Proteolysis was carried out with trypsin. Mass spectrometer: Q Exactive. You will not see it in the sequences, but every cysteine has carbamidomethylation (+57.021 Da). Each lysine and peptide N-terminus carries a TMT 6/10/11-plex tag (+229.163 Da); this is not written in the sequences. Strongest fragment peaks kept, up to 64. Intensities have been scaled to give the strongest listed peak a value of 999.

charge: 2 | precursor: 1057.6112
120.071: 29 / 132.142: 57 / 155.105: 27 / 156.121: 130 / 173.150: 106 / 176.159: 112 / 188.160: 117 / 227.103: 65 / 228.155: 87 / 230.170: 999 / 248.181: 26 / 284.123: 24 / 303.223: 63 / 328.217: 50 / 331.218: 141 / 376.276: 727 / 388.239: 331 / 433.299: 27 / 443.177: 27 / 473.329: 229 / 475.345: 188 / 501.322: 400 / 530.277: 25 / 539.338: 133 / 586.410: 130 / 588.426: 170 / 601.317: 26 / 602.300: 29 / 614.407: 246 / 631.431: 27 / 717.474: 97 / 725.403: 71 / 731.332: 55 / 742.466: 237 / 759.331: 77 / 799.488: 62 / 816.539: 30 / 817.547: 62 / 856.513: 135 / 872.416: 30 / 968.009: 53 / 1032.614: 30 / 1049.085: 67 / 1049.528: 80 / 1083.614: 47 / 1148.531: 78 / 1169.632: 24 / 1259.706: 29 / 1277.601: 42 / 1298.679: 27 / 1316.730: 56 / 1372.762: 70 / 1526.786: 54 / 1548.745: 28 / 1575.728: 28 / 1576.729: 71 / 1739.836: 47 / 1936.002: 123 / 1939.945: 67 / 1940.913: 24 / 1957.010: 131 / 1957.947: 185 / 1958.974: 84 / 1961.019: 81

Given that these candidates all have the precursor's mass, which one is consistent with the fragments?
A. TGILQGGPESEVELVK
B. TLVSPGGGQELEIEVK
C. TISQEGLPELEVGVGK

A, which is TGILQGGPESEVELVK. b and y ions with a match: 17 for A, 4 for B and 3 for C.

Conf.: very strong
Fragment ions:
| m/z | ion |
|---|---|
| 376.28 | y1 |
| 475.35 | y2 |
| 588.43 | y3 |
| 717.47 | y4 |
| 816.54 | y5 |
| 1032.61 | y7 |
| 1372.76 | y11 |
| 331.22 | b1 |
| 388.24 | b2 |
| 501.32 | b3 |
| 614.41 | b4 |
| 742.47 | b5 |
| 799.49 | b6 |
| 856.51 | b7 |
| 1169.63 | b10 |
| 1298.68 | b11 |
| 1526.79 | b13 |
| 303.22 | a1 |
| 473.33 | a3 |
| 586.41 | a4 |
| 227.10 | int(PE) |
| 284.12 | int(GPE) |
| 443.18 | int(PESE) |
| 230.17 | whole tag |